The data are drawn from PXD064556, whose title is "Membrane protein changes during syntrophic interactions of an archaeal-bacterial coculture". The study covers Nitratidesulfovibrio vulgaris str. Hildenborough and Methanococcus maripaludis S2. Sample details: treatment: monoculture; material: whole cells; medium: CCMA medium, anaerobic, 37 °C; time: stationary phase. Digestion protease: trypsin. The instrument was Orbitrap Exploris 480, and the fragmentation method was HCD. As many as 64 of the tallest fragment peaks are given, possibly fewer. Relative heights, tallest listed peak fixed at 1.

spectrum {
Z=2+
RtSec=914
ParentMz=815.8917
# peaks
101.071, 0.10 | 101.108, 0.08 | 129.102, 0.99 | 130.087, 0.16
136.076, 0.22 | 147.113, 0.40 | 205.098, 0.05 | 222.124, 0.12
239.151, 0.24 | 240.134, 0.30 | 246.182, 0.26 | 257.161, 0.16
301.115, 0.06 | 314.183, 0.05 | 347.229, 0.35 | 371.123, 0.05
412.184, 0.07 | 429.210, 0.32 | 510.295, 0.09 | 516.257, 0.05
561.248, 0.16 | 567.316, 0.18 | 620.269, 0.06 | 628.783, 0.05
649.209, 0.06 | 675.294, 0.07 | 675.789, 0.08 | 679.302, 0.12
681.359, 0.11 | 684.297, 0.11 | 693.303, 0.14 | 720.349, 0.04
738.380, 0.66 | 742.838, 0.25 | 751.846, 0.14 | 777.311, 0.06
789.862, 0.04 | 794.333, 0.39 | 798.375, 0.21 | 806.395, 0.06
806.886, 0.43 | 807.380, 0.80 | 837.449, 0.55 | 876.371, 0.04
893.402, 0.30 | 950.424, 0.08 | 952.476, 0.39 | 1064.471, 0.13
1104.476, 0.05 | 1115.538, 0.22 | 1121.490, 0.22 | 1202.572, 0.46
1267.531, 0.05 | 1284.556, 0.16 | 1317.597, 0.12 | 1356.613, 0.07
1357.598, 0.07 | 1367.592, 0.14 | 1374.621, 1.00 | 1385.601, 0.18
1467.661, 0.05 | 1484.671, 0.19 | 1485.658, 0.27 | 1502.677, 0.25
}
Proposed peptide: KQGDSYDVGNGYTVK (99%)
Modified residues: none | Chemical formula: C70H107N19O26 | Mass error: +3.3 ppm | Bonds covered: 14 of 14 | From protein: S-layer protein (slp, Q6M088) | Location: 282-296 | Observed mass: 1629.769 Da
Identified fragments: 101.07 Q immonium | 101.11 a1 | 129.10 y1-H2O | 130.09 y1-NH3 | 136.08 Y immonium | 147.11 y1 | 239.15 b2-H2O | 240.13 b2-NH3 | 246.18 y2 | 257.16 b2 | 301.12 internal QGD | 314.18 b3 | 347.23 y3 | 412.18 b4-NH3 | 429.21 b4 | 510.30 y4 | 561.25 b11 2+ | 567.32 y5 | 679.30 b6 | 681.36 y6 | 684.30 b13-H2O 2+ | 693.30 b13 2+ | 738.38 y7 | 742.84 b14 2+ | 751.85 y14 2+ | 777.31 b7-NH3 | 794.33 b7 | 806.89 precursor-H2O 2+ | 807.38 precursor-NH3 2+ | 837.45 y8 | 876.37 b8-NH3 | 893.40 b8 | 950.42 b9 | 952.48 y9 | 1064.47 b10 | 1115.54 y10 | 1121.49 b11 | 1202.57 y11 | 1267.53 b12-NH3 | 1284.56 b12 | 1317.60 y12 | 1356.61 y13-H2O | 1357.60 y13-NH3 | 1367.59 b13-H2O | 1374.62 y13 | 1385.60 b13 | 1484.67 b14 | 1485.66 y14-NH3 | 1502.68 y14